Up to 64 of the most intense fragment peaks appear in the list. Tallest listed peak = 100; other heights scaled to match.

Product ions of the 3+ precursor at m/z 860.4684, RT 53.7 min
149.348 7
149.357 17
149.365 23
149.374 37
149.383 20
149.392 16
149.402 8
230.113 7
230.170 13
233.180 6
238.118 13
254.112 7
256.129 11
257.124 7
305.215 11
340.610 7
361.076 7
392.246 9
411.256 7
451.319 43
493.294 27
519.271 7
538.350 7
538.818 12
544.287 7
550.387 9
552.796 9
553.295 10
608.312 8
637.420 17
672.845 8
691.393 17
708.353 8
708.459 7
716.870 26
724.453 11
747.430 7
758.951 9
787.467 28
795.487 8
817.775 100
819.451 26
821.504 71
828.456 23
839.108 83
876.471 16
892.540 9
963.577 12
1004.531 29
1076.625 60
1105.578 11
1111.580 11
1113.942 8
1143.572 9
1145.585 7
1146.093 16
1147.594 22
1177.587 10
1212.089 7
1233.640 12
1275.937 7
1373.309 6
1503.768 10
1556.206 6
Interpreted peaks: y1 +K[+304.2071] at 451.319, y2 +V at 550.387, y3 +S at 637.420, y4 +S at 724.453, y5 +P at 821.504, y5++ at 411.256, y6 +A at 892.540, y8 +PS at 1076.625, y8++ at 538.818, b1 +[+304.2071]-S at 392.246, b2 +T at 493.294, b4 +PT at 691.393, b5 +Q at 819.451, b6 +G at 876.471, b7 +Q at 1004.531, b8 +T at 1105.578, b9 +Q at 1233.640, b12 +QAA at 1503.768, internal-APS-H2O at 238.118, internal-APS at 256.129, whole tag at 305.215
Proposed peptides: {"[+304.2071]-STPTQGQTQQAAPSAPSSVK[+304.2071]": "99%"}
Chemical formula: C97[13C]14H185N27[15N]4O38
Monoisotopic mass: 2578.3848 Da
Share of listed intensity explained: 39%
Protein: Protein sidekick-2 (SDK2, Q58EX2)
Protein positions: 1712-1731
Protein's organism: Homo sapiens
Order not fixed by the main ion series: P3-T4, Q10-A12, P13-S14

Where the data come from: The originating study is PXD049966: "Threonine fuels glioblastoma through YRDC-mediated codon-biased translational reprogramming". Species sampled: Homo sapiens. Recorded for this sample: strain: GSC456; material: glioblastoma stem cells; health: glioblastoma; fraction: 04. The protease used was trypsin. Instrument used: Orbitrap Fusion Lumos. Fragmentation used: HCD.